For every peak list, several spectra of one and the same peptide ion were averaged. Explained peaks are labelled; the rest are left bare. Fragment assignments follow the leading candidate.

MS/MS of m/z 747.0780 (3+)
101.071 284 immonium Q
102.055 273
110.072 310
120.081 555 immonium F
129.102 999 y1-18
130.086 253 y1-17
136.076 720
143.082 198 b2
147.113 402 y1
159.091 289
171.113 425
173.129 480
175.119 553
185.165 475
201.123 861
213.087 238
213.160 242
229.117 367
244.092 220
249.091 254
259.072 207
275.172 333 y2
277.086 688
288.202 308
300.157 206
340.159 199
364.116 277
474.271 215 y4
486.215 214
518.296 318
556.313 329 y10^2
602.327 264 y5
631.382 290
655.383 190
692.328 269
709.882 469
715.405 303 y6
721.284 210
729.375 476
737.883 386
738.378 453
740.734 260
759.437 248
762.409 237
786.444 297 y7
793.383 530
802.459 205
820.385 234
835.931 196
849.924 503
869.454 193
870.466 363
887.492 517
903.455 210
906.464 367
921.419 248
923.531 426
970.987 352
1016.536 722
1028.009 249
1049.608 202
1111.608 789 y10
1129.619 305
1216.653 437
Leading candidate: AANANLGFQKLPDLAIQAQQK
Probability correct: 90%
Mods: none
Calculated monoisotopic mass: 2238.2121 Da

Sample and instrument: The sample was obtained from Escherichia coli. Fragmentation type: HCD.